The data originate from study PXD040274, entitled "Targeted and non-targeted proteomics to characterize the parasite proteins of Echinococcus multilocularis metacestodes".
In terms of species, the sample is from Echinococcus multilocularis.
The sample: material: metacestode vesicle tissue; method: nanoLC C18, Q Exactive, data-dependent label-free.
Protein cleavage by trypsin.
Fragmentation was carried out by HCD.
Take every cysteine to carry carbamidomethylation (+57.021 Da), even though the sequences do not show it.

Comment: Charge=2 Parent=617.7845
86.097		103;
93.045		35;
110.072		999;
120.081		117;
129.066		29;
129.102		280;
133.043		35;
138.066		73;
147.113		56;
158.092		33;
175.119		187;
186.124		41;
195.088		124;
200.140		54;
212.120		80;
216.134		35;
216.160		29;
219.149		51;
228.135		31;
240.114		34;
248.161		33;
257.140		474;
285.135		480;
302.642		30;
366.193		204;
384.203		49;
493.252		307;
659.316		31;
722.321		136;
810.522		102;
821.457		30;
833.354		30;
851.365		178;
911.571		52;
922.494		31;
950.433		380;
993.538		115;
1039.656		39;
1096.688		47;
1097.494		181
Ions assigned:
- 175.119: y1 +R
- 493.252: y4 +FGN
- 722.321: y7 +GGD
- 851.365: y8 +E
- 950.433: y9 +V
- 1097.494: y10 +F
- 285.135: b2 +HF
- 384.203: b3 +V
- 158.092: y1-NH3
- 833.354: y8-H2O
- 366.193: b3-H2O
- 257.140: a2
- 110.072: immonium H
- 120.081: immonium F
Top hit: HFVEGGDFGNR
Match confidence: firm
Could also be: none in contention
Mods: none; Chemical formula: C54H75N17O17; Error: +1.4 ppm; Matched intensity: 70%; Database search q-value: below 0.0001; Protein: Large ribosomal subunit protein uL30 (EmuJ_001122900, A0A068YJL4); Taxon: Echinococcus multilocularis; Measured neutral mass: 1233.554 Da; Order not shown by the fragments: G5-D7, F8-N10